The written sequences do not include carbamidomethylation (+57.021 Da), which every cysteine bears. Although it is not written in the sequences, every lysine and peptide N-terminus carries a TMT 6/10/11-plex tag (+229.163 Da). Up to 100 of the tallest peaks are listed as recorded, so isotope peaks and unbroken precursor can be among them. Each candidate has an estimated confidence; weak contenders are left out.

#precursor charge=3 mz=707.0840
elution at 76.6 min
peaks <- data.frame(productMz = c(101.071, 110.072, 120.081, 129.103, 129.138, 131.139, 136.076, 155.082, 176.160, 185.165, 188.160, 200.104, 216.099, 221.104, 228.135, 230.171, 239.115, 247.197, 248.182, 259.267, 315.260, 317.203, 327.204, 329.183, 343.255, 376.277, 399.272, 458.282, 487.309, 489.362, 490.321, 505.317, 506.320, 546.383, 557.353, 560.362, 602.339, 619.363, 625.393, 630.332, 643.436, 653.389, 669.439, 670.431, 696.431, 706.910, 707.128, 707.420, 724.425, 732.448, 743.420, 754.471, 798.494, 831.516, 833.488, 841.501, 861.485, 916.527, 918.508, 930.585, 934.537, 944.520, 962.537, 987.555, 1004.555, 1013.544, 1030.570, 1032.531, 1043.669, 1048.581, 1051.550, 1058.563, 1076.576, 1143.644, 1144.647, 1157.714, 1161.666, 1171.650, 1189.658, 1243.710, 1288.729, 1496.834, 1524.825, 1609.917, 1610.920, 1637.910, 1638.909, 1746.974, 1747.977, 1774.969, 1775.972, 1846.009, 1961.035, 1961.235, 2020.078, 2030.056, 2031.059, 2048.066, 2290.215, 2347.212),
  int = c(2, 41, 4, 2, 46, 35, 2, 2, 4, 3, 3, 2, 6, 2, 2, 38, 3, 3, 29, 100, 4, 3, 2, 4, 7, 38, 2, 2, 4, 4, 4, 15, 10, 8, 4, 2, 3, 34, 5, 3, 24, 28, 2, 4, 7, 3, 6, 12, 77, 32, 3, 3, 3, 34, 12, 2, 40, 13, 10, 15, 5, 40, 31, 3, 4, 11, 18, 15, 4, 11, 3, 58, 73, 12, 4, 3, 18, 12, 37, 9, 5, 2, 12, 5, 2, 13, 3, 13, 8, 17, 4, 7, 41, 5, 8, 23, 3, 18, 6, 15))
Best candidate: LYFAHTNLVVINEK
Confidence in the match: 98%
Modifications: only the fixed ones; Chemical formula: C94[13C]8H161N21[15N]2O25; Error: +2.8 ppm; Protein: Spore germination protein KC (gerKC, P49941); Location: 98-111; Residues the ladder does not order: Y2-F3
Peak annotations:
376.277 → y1
505.317 → y2
619.363 → y3
732.448 → y4
831.516 → y5
930.585 → y6
1043.669 → y7
1157.714 → y8
343.255 → b1
653.389 → b3
724.425 → b4
861.485 → b5
962.537 → b6
1076.576 → b7
1189.658 → b8
1288.729 → b9
487.309 → y2-H2O
602.339 → y3-NH3
944.520 → b6-H2O
1058.563 → b7-H2O
1171.650 → b8-H2O
315.260 → a1
625.393 → a3
696.431 → a4
833.488 → a5
934.537 → a6
1048.581 → a7
1161.666 → a8
216.099 → int TN
221.104 → int HT-H2O
228.135 → int NL
239.115 → int HT
327.204 → int NLV
329.183 → int TNL
110.072 → Imm-H
120.081 → Imm-F
136.076 → Imm-Y
230.171 → tag ion
129.138 → reporter
131.139 → reporter
506.320 → y2 M+1

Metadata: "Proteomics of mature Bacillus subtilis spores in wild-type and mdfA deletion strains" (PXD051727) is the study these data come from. Species: Bacillus subtilis PY79. Sample details: strain: PY79; material: mature spores; extract: high pH reversed-phase peptide fraction; fraction: 7. Digestion protease: trypsin. The mass spectrometer used for acquisition was Orbitrap Fusion.